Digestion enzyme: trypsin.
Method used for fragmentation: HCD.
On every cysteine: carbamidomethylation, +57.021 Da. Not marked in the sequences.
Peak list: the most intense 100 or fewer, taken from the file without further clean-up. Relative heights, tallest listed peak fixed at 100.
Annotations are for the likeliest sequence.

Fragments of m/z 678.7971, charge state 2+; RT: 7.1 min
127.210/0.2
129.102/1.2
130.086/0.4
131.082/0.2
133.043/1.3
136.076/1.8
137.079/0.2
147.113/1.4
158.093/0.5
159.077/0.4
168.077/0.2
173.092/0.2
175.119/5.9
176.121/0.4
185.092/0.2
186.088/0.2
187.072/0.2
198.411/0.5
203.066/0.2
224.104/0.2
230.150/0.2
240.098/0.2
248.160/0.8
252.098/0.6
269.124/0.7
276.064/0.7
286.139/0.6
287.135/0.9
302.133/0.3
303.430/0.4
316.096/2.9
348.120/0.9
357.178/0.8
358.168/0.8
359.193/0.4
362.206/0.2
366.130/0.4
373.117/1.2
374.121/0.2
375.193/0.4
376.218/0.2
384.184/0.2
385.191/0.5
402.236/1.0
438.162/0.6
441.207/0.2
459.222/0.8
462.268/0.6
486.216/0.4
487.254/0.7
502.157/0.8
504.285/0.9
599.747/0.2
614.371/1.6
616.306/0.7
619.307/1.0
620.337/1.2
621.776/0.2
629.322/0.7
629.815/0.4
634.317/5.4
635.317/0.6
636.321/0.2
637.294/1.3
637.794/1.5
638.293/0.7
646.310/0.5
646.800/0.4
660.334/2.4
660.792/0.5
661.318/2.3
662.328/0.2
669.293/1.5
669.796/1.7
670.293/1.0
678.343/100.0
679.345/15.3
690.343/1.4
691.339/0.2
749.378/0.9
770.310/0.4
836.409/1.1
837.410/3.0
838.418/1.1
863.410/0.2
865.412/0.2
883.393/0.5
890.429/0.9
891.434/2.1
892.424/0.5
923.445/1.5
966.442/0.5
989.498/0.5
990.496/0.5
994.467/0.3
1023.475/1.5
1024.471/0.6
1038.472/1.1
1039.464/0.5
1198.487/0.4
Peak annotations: 175.119 = y1; 923.445 = y9; 133.043 = immonium C(cam); 620.337 = y6; 1038.472 = y10; 836.409 = y8; 749.378 = y7; 462.268 = y4; 158.093 = y1-NH3; 1198.487 = y11; 359.193 = internal ASSL; 176.121 = y1 M+1; 375.193 = y7 2+; 159.077 = b2; 131.082 = a2; 599.747 = y11 2+
Match: SACDSSESASSLR
Certainty: 90%
Monoisotopic mass: 1355.5623 Da; Matched intensity: 8%; Backbone bonds with an ion: 8 of 12; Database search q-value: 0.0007; Measured neutral mass: 1355.580 Da
Likely co-fragmented peptide: QGM(ox)GEFADQQTK, 2+, precursor 678.30. Ions: 147.113 = y1; 186.088 = b2; 248.160 = y2; 376.218 = y3; 619.307 = y5; 690.343 = y6; 837.410 = y7; 1023.475 = y9